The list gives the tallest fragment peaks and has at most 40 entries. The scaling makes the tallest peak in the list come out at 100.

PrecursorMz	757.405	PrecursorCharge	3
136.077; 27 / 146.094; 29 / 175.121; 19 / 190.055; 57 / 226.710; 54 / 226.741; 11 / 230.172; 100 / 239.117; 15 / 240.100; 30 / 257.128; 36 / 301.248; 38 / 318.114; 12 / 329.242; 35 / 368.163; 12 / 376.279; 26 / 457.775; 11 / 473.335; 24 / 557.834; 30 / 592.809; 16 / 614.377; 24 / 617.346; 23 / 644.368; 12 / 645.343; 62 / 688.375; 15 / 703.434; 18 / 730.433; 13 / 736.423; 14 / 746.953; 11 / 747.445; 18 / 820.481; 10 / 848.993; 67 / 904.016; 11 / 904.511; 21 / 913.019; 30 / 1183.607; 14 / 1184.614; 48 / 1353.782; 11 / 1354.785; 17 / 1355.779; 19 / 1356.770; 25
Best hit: (+42.01)-M(+15.99)QQQGEPSVLSLRPGGGGGK(+229.16)
P(correct): 90%
Mods: acetylation on the N-terminus, oxidation on M1 and a TMT 6/10/11-plex tag on K20
Explained intensity: 41%
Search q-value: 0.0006
Measured neutral mass: 2269.193 Da
Fragment assignments: b1 (190.06) | intact tag (230.17) | b2 (318.11) | y1 (376.28) | y8++ (457.78) | y10++ (557.83) | y11++ (614.38) | y6-NH3 (644.37) | y14-H2O++ (746.95) | y14-NH3++ (747.45) | y15++ (820.48) | y16++ (848.99) | y17-H2O++ (904.02) | y17-NH3++ (904.51) | y17++ (913.02)

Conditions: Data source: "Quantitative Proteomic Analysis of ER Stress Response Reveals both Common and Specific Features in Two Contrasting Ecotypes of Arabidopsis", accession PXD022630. The biological material was derived from Arabidopsis thaliana. The study compares the proteome response to endoplasmic reticulum stress, induced by tunicamycin, in seedlings of two Arabidopsis ecotypes (Col and Ler) differing in stress sensitivity, with a bzip28 bzip60 double mutant in the Col background as a further control. Untreated and treated seedlings were analysed in three biological replicates using TMT isobaric labelling, so each run holds a mix of conditions. Whole 9-day-old seedlings treated 12 h with 5 µg/mL tunicamycin or untreated; urea lysis, TCA precipitation, trypsin digestion, TMT labelling, high-pH reverse-phase fractionation, nanoLC-MS/MS on Q Exactive Plus. Sample conditions: material: whole seedlings. Protease for the digest: trypsin. MS/MS fragmentation: HCD.